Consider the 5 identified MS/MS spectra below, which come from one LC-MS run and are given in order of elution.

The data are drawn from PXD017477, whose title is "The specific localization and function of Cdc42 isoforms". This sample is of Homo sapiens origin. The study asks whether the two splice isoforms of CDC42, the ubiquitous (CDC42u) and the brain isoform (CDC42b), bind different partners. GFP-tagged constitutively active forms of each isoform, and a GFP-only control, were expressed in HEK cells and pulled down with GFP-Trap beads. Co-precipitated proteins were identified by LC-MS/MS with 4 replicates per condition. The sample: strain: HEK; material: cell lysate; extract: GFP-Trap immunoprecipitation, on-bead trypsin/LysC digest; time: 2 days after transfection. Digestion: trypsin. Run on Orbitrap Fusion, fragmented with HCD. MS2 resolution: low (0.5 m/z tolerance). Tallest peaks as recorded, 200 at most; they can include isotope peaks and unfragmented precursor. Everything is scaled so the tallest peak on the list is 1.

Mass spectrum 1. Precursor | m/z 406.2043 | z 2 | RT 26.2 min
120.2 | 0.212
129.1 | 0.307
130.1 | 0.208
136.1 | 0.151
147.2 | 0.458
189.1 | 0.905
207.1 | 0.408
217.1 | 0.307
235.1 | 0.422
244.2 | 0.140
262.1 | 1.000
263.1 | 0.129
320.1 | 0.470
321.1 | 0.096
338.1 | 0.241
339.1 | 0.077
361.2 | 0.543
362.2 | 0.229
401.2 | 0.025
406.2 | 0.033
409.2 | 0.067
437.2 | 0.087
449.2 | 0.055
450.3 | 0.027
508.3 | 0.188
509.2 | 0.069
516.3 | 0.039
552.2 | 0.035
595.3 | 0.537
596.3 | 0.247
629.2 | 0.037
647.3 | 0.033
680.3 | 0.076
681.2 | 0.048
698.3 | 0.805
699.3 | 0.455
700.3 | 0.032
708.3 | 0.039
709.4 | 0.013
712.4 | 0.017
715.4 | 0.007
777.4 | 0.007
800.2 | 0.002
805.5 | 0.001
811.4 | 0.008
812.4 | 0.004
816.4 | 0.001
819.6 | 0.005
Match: LCSFVDK, 0.90
Assigned peaks: 262.1: y2 | 189.1: a2 | 698.3: y6 | 361.2: y3 | 595.3: y5 | 147.2: y1 | 699.3: y6 iso1 | 217.1: b2 | 129.1: y1-H2O | 596.3: y5 iso1 | 120.2: imm F | 508.3: y4 | 244.2: y2-H2O | 680.3: y6-H2O | 509.2: y4 iso1 | 647.3: b6-H2O

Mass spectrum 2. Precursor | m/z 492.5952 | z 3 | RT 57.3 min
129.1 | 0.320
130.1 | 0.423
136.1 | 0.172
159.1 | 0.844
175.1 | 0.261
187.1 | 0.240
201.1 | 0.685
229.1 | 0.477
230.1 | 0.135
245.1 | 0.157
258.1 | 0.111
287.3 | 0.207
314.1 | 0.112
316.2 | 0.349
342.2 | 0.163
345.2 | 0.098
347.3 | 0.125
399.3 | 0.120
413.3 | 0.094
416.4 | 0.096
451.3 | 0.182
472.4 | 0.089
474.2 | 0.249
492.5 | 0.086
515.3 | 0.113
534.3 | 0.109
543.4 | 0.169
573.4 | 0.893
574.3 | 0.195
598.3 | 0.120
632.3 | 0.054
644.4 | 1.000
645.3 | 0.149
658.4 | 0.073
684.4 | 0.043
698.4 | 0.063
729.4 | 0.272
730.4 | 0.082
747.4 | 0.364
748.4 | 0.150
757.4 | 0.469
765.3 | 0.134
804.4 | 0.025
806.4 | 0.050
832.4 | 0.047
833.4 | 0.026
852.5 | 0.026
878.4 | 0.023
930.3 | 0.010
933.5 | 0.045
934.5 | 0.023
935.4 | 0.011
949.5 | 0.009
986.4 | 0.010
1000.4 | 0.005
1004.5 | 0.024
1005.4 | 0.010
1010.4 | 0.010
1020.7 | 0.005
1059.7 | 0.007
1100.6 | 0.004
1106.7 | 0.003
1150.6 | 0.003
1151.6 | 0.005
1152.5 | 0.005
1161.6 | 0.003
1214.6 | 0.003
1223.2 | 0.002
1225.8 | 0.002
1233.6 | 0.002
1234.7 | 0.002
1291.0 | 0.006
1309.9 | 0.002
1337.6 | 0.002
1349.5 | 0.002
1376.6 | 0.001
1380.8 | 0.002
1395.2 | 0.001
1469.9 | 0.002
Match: KVPFAWCAPESLK, 0.90
Assigned peaks: 644.4: y6 | 573.4: y5 | 159.1: imm W | 130.1: y1-NH3 | 747.4: y7 | 129.1: y1-H2O | 729.4: b6 or y7-H2O | 287.3: y5²⁺ | 574.3: y5 iso1 | 543.4: b5 | 748.4: y7 iso1 | 645.3: y6 iso1 | 347.3: y3 | 515.3: a5 | 314.1: y6-NH3²⁺ or y6-H2O²⁺ | 472.4: b4 | 832.4: b7 | 933.5: y8 | 833.4: b7 iso1 | 804.4: a7 | 1004.5: y9 | 934.5: y8 iso1 | 1005.4: y9 iso1 | 1151.6: y10

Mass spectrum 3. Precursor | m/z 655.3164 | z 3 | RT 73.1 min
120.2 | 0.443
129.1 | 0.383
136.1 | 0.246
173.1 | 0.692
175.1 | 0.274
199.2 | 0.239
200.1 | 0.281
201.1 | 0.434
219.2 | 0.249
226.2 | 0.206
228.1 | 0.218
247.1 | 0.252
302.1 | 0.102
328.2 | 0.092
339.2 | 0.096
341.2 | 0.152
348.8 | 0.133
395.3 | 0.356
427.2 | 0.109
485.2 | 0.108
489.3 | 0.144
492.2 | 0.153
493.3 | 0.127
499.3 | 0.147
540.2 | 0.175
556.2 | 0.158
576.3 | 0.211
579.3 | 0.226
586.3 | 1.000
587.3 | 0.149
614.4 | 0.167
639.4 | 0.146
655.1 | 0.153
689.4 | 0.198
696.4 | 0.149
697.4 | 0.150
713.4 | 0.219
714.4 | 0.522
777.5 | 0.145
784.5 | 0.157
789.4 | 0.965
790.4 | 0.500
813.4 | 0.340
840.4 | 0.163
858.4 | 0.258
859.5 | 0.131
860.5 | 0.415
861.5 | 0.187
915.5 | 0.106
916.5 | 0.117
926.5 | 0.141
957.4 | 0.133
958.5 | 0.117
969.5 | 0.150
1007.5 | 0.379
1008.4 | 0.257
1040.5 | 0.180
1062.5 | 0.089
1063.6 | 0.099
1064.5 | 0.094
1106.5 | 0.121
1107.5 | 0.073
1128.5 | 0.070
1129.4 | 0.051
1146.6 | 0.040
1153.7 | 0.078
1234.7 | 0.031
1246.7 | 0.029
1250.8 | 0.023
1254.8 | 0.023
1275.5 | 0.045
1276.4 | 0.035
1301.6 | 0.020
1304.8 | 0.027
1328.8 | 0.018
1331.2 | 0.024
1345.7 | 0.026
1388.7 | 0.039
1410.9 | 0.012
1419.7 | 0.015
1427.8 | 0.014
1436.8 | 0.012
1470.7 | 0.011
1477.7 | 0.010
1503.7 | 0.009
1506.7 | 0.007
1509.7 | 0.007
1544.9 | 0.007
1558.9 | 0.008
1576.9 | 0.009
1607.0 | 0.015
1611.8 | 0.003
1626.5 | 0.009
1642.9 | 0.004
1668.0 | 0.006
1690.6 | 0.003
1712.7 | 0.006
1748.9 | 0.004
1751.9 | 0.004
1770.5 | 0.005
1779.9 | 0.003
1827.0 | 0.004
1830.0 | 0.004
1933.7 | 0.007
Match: TVMDEGPQVFAPLSEESK, 0.99
Assigned peaks: 789.4: y7 | 173.1: a2 | 790.4: y7 iso1 | 120.2: imm F | 201.1: b2 | 860.5: y8 | 129.1: y1-H2O | 1007.5: y9 | 395.3: y7²⁺ | 858.4: b8 | 1008.4: y9 iso1 | 247.1: y4²⁺ | 579.3: y5 | 576.3: b5 | 861.5: y8 iso1 | 840.4: b8-H2O | 492.2: y4 | 957.4: b9 | 859.5: b8 iso1 | 1106.5: y10 | 1107.5: y10 iso1 | 1388.7: y13 | 1234.7: y11

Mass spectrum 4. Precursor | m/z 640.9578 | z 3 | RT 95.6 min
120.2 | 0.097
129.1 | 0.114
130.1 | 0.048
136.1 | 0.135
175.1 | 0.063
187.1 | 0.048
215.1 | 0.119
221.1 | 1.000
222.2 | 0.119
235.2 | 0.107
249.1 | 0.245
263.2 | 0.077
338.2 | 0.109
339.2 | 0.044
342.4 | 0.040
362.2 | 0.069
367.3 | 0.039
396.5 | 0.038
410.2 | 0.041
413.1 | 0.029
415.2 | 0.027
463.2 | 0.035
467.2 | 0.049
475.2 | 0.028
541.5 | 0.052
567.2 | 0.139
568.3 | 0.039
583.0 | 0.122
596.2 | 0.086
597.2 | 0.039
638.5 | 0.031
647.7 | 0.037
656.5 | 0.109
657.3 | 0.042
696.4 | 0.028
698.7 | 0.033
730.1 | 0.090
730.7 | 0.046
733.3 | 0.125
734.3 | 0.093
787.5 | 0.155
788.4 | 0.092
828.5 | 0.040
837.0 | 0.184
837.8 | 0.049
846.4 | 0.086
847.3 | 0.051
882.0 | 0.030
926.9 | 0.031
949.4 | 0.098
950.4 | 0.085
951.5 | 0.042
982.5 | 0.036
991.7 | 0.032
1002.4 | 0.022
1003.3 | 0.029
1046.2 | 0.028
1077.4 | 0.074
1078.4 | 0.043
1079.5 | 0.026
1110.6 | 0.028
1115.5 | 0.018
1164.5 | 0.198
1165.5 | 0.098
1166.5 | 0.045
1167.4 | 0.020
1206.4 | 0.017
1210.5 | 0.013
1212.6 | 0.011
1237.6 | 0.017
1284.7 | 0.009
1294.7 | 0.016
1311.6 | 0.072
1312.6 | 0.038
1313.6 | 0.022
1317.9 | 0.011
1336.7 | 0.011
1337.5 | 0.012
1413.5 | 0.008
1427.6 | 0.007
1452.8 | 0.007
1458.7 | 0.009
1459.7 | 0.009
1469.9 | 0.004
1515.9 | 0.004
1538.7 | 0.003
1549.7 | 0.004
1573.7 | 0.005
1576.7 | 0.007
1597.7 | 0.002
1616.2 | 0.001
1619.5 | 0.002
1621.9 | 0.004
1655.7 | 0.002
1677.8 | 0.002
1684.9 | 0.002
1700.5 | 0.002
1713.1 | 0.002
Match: TFVDFFSQCLHEEYR, 0.90
Assigned peaks: 221.1: a2 | 249.1: b2 | 1164.5: y9 | 837.0: y13²⁺ | 787.5: y12²⁺ | 136.1: imm Y | 733.3: y5 | 583.0: y9²⁺ | 338.2: y2 | 656.5: y10²⁺ | 1165.5: y9 iso1 | 949.4: y7 | 120.2: imm F | 730.1: y11²⁺ | 596.2: y4 | 846.4: y6 | 1077.4: y8 | 1311.6: y10 | 175.1: y1 | 847.3: y6 iso1 | 467.2: y3 | 1078.4: y8 iso1 | 597.2: y4 iso1 | 367.3: y5²⁺ | 1312.6: y10 iso1 | 463.2: b4 | 475.2: y7²⁺

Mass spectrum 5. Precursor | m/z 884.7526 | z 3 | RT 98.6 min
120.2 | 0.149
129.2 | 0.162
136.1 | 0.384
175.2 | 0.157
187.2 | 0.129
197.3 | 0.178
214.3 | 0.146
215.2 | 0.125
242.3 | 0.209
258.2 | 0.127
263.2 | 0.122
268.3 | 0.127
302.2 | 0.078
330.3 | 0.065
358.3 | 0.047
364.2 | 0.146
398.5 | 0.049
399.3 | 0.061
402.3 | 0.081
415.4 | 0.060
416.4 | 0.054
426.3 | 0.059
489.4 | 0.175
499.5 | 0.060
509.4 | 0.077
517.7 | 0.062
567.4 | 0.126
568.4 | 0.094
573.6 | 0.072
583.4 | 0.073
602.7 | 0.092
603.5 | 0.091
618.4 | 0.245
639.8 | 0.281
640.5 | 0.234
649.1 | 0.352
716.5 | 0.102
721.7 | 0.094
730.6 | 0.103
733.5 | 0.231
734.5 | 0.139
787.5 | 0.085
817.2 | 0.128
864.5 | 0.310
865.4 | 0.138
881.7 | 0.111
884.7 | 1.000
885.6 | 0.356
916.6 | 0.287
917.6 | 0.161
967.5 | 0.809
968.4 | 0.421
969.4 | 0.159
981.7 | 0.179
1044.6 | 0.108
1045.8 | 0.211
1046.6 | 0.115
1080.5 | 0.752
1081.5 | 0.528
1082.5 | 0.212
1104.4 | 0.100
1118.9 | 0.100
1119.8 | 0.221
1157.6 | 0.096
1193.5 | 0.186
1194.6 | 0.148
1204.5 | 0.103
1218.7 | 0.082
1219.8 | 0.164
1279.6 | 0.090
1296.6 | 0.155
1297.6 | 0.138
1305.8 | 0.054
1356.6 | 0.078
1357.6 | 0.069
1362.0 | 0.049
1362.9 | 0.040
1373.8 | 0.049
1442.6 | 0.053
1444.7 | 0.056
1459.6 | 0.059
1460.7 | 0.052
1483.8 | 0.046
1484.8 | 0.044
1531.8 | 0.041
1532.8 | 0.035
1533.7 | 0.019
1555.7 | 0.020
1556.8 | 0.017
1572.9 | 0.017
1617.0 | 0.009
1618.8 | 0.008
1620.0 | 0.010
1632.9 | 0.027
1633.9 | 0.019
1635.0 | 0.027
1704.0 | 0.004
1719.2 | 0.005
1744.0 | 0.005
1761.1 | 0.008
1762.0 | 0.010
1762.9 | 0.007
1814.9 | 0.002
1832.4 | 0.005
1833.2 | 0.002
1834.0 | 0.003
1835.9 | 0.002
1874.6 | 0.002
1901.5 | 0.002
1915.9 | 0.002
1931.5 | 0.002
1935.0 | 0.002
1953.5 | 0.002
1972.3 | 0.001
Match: QITKEDFATFDYILCMDESNLR, 0.90
Assigned peaks: 967.5: y8 | 1080.5: y9 | 1081.5: y9 iso1 | 968.4: y8 iso1 | 136.1: imm Y | 649.1: b11²⁺ | 864.5: y7 | 639.8: b11-H2O²⁺ | 618.4: y5 | 733.5: y6 | 242.3: b2 | 1193.5: y10 | 489.4: y4 | 175.2: y1 | 1296.6: b11 | 120.2: imm F | 1194.6: y10 iso1 | 214.3: a2 | 734.5: y6 iso1 | 865.4: y7 iso1 | 1297.6: b11 iso1 | 730.6: b12²⁺ | 402.3: y3 | 1356.6: y11 | 583.4: b5-NH3 | 1357.6: y11 iso1 | 517.7: b9²⁺ | 1459.6: b12 | 1460.7: b12 iso1 | 358.3: b6²⁺ | 1572.9: b13 | 1618.8: y13